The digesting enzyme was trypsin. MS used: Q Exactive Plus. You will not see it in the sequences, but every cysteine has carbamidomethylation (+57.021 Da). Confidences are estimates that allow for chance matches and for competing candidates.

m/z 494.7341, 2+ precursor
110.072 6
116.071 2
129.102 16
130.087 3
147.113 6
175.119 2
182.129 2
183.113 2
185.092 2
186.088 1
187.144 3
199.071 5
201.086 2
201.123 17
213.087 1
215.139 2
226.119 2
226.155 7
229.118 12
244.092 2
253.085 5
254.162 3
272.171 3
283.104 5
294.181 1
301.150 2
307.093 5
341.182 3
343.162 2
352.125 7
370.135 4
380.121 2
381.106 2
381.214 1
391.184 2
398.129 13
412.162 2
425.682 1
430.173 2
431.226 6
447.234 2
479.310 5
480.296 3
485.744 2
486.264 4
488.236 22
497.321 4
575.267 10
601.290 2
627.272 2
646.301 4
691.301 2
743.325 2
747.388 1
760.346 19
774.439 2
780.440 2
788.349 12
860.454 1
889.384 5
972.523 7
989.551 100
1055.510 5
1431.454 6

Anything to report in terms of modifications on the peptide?
Negative.

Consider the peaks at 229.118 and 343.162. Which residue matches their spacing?
For a gap of 114.044, the match is asparagine (N), with residue mass 114.043.

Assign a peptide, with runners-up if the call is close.
VENASPKDE
Reliability: 0.99
Close rivals: none found

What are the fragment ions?
a2 = 201.123 | b2 = 229.118 | int PKD = 341.182 | b3 = 343.162 | y3 = 391.184 | y4 = 488.236 | y5 = 575.267 | y6 = 646.301 | y7-NH3 = 743.325 | y7 = 760.346 | y8 = 889.384

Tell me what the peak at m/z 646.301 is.
It is y6 at m/z 646.301: the last 6 residues (ASPKDE), charge 1+.

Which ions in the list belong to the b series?
b2 and b3.

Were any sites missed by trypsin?
1, after K7.

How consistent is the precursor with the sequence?
The theoretical value, m/z 494.7327, yields a relative error of +2.8 ppm.